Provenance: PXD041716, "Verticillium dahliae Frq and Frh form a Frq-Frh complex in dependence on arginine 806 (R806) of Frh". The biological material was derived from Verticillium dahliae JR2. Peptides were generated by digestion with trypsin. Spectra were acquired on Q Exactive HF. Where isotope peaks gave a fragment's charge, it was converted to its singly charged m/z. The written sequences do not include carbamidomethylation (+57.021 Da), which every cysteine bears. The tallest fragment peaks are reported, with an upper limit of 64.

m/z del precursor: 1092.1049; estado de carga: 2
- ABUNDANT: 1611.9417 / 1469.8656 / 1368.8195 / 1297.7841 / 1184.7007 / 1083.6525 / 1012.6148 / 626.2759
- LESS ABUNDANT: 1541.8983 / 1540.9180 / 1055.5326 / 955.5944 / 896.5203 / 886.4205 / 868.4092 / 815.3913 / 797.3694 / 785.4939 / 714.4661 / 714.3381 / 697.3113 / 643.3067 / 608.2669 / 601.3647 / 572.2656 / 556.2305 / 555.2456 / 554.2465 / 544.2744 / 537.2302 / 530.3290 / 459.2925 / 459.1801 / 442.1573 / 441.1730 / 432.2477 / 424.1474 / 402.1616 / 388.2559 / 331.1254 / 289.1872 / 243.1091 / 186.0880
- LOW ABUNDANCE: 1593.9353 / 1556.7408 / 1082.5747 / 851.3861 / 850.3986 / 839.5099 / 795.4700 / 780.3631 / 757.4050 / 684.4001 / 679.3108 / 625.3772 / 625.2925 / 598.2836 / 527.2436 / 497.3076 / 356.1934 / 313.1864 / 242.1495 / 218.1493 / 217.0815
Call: SENAGIAATAITAGGIALAAAVAAK
Probability: 99%
Next best: n/a
Precursor mass error: -0.2 ppm
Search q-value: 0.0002
Precursor neutral mass: 2182.195 Da
Assigned peaks: 218.1493 is y2+, 289.1872 is y3+, 388.2559 is y4+, 459.2925 is y5+, 530.3290 is y6+, 601.3647 is y7+, 785.4939 is y9+, 955.5944 is y11+, 1012.6148 is y12+, 1083.6525 is y13+, 1184.7007 is y14+, 1297.7841 is y15+, 1368.8195 is y16+, 1469.8656 is y17+, 1540.9180 is y18+, 1611.9417 is y19+, 217.0815 is b2+, 331.1254 is b3+, 402.1616 is b4+, 459.1801 is b5+, 572.2656 is b6+, 643.3067 is b7+, 714.3381 is b8+, 815.3913 is b9+, 886.4205 is b10+, 1593.9353 is y19-H2O+, 441.1730 is b5-H2O+, 442.1573 is b5-NH3+, 555.2456 is b6-NH3+, 625.2925 is b7-H2O+, 626.2759 is b7-NH3+, 697.3113 is b8-NH3+, 797.3694 is b9-H2O+, 868.4092 is b10-H2O+, 544.2744 is a6+, 186.0880 is internal NA, 242.1495 is internal AGI, 243.1091 is internal NAG, 313.1864 is internal AGIA, 356.1934 is internal NAGI